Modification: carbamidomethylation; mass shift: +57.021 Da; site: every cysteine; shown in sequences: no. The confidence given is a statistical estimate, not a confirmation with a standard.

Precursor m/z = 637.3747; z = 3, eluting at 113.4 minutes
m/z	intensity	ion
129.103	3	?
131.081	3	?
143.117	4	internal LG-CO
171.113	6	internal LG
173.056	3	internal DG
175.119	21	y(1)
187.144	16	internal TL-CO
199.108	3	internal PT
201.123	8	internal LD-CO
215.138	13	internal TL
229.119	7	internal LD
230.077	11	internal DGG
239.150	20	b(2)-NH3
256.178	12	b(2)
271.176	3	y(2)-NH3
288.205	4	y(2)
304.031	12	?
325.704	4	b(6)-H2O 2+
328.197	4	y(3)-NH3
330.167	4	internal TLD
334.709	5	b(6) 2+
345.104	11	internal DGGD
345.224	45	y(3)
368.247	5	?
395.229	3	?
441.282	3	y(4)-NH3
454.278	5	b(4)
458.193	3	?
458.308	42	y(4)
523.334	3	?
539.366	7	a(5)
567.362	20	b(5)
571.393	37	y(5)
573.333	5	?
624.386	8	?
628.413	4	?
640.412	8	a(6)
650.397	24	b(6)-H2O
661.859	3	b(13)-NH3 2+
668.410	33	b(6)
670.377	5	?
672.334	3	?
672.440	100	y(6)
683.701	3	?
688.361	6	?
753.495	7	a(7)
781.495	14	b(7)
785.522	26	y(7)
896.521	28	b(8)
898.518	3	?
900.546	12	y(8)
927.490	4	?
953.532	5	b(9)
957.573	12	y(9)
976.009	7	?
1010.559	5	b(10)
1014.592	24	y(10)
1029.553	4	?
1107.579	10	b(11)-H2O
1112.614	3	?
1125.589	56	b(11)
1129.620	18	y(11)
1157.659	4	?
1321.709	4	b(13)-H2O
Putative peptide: VRPTLTLDGGDITLLGIR, firm
Monoisotopic mass: 1909.0997 Da
Error: +1.4 ppm
Matched intensity: 89%
Source protein: NifU-like protein (HCBAA847_1062, A0AAI8MM85)
Position in protein: 20-37
Taxon: Helicobacter cinaedi
Residues the ladder does not order: V1-R2, P3-T4
Probable second peptide in the scan: SALQTPPSDFPHIKDIIDIDGLR, 4+, precursor 637.84. Ions: y(5) (573.333), y(6) (688.361), y(9) (1029.553), y(10) (1157.659)

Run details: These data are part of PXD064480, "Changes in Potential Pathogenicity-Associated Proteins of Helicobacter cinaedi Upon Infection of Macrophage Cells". Sampled organism(s): Helicobacter cinaedi CCUG 18818 = ATCC BAA-847. Sample conditions: strain: ATCC BAA-847. Digest: trypsin. The measurements were made on Q Exactive HF.